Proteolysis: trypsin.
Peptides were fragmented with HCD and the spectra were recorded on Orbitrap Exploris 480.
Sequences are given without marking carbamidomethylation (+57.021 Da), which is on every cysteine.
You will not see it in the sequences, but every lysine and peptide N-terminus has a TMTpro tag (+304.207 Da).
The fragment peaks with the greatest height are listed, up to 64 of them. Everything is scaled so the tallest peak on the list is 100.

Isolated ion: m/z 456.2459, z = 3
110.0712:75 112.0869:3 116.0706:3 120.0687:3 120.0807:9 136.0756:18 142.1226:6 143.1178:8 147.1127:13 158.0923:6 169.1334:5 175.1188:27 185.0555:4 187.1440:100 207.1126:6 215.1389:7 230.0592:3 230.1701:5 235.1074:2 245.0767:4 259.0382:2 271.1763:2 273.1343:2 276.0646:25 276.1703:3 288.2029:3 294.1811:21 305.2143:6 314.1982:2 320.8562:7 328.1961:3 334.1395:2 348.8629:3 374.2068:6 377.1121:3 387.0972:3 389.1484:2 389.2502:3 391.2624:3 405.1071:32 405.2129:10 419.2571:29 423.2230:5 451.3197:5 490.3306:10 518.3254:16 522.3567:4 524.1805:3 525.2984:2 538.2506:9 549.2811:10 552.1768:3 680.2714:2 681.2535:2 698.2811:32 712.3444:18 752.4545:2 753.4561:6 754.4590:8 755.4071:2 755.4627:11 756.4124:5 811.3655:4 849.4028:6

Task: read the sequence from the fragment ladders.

Precursor (3+) at m/z 456.2459: neutral mass 1365.716 Da.

The y series is read from the C-terminus and starts from water plus a proton (19.018):
y1 175.1188: +156.1010 = R
y2 288.2029: +113.0841 = L/I
y3 389.2502: +101.0473 = T
y4 549.2811: +160.0309 = C(+57.02)
y5 712.3444: +163.0633 = Y
y6 849.4028: +137.0584 = H
What remains between the final y ion and the whole peptide (MH+)? 517.32 = a gap that fits G + R, or N + V, after taking off the terminal +304.21 (order open)

b series, N-terminal residue first, counted from a proton (1.007):
b1 419.2571: +418.2498 = N with the terminal +304.21
b2 518.3254: +99.0683 = V

The peptide NVHYCTLR is the match, with a theoretical mass of 1365.715 Da. Note that the steps do not separate L from I.

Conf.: 0.99
Peaks accounted for: {"y1": 175.1188, "y2": 288.2029, "y3": 389.2502, "y4": 549.2811, "y5": 712.3444, "y6": 849.4028, "b1": 419.2571, "b2": 518.3254, "b3^2": 328.1961, "y1-NH3": 158.0923, "y2-NH3": 271.1763, "a1": 391.2624, "a2": 490.3306, "imm. H": 110.0712, "imm. R-NH3": 112.0869, "imm. Y": 136.0756, "cleaved tag": 305.2143}